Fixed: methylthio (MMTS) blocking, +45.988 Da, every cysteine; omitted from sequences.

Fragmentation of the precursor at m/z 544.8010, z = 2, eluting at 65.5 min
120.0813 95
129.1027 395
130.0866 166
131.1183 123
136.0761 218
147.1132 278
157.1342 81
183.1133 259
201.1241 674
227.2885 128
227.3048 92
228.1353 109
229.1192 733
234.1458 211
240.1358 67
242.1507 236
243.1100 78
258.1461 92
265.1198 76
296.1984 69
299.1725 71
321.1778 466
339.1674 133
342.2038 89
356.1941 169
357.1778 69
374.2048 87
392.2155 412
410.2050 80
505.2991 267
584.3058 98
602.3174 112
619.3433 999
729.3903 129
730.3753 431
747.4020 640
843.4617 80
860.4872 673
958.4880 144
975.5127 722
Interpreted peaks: 129.10 [y1-H2O], 130.09 [y1-NH3], 147.11 [y1], 201.12 [a2], 228.14 [int NL], 229.12 [b2], 234.15 [y2], 242.15 [int LQ], 243.11 [int QN], 299.17 [int NLA], 321.18 [y3], 342.20 [b3], 356.19 [int LQN], 357.18 [int DLQ], 374.20 [y7^2], 392.22 [y4], 505.30 [y5], 584.31 [b5], 602.32 [y6-NH3], 619.34 [y6], 729.39 [y7-H2O], 730.38 [y7-NH3], 747.40 [y7], 843.46 [y8-NH3], 860.49 [y8], 958.49 [y9-NH3], 975.51 [y9]
Best match: LDLQNLASSK
Estimated confidence: 0.99
Modifications: none
Molecular formula: C46H81N13O17
Theoretical neutral mass: 1087.5873 Da
Matched intensity: 85%
Bonds covered: 9 of 9
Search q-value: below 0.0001
Measured neutral mass: 1087.587 Da
Order taken from the database: none

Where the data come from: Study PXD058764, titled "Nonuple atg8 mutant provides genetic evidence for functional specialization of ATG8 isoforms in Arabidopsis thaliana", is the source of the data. Taxon: Arabidopsis thaliana. Conditions of this sample: strain: Col-0; material: seedlings, 7-day-old; extract: streptavidin pull-down of biotinylated proteins, on-bead trypsin digest. Proteolysis: trypsin. The peptide ions were fragmented by HCD; the mass spectrometer was Orbitrap Exploris 480.